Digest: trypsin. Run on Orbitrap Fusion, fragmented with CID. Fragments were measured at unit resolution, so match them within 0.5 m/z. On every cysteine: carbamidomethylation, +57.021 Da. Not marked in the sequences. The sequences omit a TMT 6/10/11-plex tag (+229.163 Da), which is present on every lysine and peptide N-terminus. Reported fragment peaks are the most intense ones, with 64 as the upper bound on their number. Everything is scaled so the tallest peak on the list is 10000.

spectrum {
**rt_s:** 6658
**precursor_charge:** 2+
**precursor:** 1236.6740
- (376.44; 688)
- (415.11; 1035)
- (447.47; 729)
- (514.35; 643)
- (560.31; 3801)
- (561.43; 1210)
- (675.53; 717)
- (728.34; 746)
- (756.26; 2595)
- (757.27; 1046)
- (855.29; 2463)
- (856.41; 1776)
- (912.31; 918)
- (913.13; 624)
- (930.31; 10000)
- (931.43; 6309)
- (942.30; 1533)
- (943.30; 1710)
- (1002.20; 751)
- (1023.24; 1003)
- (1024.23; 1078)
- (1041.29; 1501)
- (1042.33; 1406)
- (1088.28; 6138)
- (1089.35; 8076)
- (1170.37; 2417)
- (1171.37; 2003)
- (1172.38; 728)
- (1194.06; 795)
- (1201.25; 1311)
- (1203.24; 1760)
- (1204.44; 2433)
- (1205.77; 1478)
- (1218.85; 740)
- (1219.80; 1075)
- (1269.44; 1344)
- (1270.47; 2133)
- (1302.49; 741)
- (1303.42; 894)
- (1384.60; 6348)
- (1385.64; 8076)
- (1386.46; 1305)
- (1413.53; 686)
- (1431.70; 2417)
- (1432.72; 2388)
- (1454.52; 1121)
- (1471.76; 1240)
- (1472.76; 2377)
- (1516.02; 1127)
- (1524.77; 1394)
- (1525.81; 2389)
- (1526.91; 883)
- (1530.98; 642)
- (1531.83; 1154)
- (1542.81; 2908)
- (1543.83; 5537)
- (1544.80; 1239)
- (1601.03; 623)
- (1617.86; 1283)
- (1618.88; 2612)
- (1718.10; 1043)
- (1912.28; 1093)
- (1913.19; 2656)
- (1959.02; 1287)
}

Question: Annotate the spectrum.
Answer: b2 at 415.11, b3 at 514.35, y3 at 560.31, y3 isotope at 561.43, y4 at 675.53, a6 at 728.34, b6 at 756.26, b6 isotope at 757.27, b7 at 855.29, y7-H2O at 912.31, y7-H2O isotope at 913.13, y7 at 930.31, y7 isotope at 931.43, b8 at 942.30, b9-H2O at 1023.24, b9-NH3 at 1024.23, b9 at 1041.29, y9 at 1088.28, b10 at 1170.37, b10 isotope at 1171.37, y10 at 1203.24, b11 at 1269.44, y11 at 1302.49, b12 at 1384.60, y12-H2O at 1413.53, y12 at 1431.70, y12 isotope at 1432.72, b13-NH3 at 1454.52, b13 at 1471.76, b14 at 1542.81, y14 at 1617.86, y18 at 1959.02

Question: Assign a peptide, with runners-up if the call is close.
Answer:
* GQVGGQVSVEVDSAPGTDLAK, probability 0.99

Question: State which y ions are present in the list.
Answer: y3, y4, y7, y9, y10, y11, y12, y14 and y18.

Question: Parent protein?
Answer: Keratin, type I cytoskeletal 19 (KRT19, P08727), residues 227 to 247.